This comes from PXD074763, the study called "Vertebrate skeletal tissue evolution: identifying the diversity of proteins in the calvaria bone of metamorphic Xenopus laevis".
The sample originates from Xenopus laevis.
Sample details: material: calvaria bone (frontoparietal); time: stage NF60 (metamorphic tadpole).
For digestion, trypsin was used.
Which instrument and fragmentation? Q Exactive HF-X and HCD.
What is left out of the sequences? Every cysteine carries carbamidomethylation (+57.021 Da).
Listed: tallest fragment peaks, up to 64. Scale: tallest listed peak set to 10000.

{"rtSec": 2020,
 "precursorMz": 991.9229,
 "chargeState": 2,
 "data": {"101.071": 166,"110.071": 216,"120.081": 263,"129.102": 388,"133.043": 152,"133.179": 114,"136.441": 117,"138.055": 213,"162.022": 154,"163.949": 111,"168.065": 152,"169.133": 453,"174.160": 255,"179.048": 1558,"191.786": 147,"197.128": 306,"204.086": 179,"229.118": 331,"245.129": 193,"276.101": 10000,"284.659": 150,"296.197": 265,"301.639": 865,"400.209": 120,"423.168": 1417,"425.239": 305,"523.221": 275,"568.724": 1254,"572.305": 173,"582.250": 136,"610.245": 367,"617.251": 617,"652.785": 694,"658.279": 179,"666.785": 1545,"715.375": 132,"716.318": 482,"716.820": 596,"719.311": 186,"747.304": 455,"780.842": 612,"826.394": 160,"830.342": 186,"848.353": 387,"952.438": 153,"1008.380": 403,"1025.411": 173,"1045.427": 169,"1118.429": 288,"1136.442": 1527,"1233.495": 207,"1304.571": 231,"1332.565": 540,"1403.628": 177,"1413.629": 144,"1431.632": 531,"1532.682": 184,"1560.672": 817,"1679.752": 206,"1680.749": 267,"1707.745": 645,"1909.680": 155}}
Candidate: LDEDHHTCQPVVEFPC - 99%
Monoisotopic mass: 1981.8298 Da
Precursor mass error: +0.7 ppm
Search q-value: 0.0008
Neutral mass: 1981.831 Da
Cleavage: one end was not made by the enzyme
Residues whose order the peaks leave open: L1-D2, E3-H5
Ions assigned: 179.048 is y1, 276.101 is y2, 423.168 is y3, 229.118 is b2, 610.245 is b5, 747.304 is b6, 848.353 is b7, 1008.380 is b8, 1136.442 is b9, 568.724 is b9++, 1233.495 is b10, 617.251 is b10++, 1332.565 is b11, 666.785 is b11++, 1431.632 is b12, 716.318 is b12++, 1560.672 is b13, 780.842 is b13++, 1707.745 is b14, 830.342 is b7-H2O, 1118.429 is b9-H2O, 1413.629 is b12-H2O, 582.250 is a5, 719.311 is a6, 1304.571 is a11, 1403.628 is a12, 1532.682 is a13, 1679.752 is a14, 169.133 is int. PV-CO, 197.128 is int. PV, 245.129 is int. FP, 296.197 is int. PVV, 425.239 is int. PVVE, 572.305 is int. PVVEF, 101.071 is immonium Q, 110.071 is immonium H, 120.081 is immonium F, 133.043 is immonium C(cam), 716.820 is b12++ M+1, 1680.749 is a14 M+1